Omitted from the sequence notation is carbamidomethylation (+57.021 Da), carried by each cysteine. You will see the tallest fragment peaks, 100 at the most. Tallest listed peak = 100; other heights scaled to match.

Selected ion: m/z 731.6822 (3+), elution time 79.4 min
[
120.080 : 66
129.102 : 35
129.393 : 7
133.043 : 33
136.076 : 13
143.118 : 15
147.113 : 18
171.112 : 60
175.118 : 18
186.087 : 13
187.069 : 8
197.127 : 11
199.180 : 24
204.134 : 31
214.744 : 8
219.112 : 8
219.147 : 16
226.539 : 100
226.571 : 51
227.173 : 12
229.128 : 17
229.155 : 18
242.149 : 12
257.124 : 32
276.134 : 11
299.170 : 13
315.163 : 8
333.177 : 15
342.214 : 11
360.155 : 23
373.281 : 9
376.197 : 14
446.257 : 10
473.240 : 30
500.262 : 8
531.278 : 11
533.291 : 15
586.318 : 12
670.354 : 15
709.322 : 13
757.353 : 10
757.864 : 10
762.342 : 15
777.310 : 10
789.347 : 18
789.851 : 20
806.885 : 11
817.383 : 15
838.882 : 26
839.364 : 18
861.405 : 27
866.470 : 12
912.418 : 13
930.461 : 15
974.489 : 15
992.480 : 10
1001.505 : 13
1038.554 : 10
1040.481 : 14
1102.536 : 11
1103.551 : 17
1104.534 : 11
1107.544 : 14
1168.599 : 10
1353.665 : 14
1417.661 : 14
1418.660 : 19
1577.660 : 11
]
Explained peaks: 147.113 [y1], 204.134 [y2], 333.177 [y3], 446.257 [y4], 533.291 [y5], 670.354 [y6], 817.383 [y7], 930.461 [y8], 1001.505 [y9], 1417.661 [y13], 709.322 [y13++], 789.347 [y14++], 838.882 [y15++], 912.418 [y16++], 1040.481 [y20++], 171.112 [b2], 242.149 [b3], 299.170 [b4], 129.102 [y1-H2O], 315.163 [y3-H2O], 866.470 [y8-CH4SO], 1038.554 [y10-CH4SO], 1353.665 [y13-CH4SO], 757.353 [y14-CH4SO++], 806.885 [y15-CH4SO++], 143.118 [a2], 186.087 [int GAG], 257.124 [int GAGA], 276.134 [int GAF], 120.080 [Imm-F], 133.043 [Imm-C(cam)], 789.851 [y14++ iso1], 1418.660 [y13 iso1]
Proposed sequence: IGAGAFVCGEETALM[Oxidation]HSIEGK
Reliability: 0.99
Modified residues: oxidation on M15
Elemental formula: C93H149N25O32S2
Calculated mass: 2192.0242 Da
Explained intensity: 51%
Bonds covered: 17 of 20
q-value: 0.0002
Protein: NADH-quinone oxidoreductase subunit NuoF (CBS1_03035, A0ABX5QRD5)
Neutral mass: 2192.025 Da
Residues the ladder does not order: G9-T12

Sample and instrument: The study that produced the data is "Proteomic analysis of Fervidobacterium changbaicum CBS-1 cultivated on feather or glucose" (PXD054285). The sample was sourced from Fervidobacterium changbaicum. The sample: strain: CBS-1; genome: CP026721. Protease: trypsin. Spectra were acquired on Orbitrap Exploris 480.